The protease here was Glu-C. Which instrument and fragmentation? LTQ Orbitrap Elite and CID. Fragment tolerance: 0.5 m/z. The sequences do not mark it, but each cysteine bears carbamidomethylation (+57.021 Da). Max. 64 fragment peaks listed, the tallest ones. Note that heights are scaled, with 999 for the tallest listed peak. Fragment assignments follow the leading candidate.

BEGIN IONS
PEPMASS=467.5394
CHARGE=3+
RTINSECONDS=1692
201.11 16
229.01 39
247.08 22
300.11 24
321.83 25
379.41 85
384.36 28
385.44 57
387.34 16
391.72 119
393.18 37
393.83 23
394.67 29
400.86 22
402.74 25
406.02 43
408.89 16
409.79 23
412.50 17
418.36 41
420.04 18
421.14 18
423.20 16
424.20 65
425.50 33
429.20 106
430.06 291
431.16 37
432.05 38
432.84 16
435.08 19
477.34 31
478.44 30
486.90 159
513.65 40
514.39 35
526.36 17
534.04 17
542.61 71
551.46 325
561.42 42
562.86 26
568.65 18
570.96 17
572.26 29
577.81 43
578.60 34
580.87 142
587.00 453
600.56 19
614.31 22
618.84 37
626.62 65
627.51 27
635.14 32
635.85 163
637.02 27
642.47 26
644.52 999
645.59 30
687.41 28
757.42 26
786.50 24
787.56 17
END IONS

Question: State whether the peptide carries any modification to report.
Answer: Yes, list acetylation on the N-terminus.

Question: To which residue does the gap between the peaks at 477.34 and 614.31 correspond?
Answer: The residue mass of histidine (H) is 137.06, which matches the gap of 136.97.

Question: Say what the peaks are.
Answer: 477.34: y4, 614.31: y5, 486.90: y8++, 551.46: y9++, 587.00: y10++, 391.72: y10+++, 644.52: y11++, 430.06: y11+++, 229.01: b2, 300.11: b3, 429.20: b4 or y7++

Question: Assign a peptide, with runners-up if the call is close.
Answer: (ac)-ADAEDSRHSKNE
P(correct): 99%
Not ruled out: none

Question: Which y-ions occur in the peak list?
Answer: y4, y5, y8, y9, y10 and y11.

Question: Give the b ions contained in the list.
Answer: b2 and b3.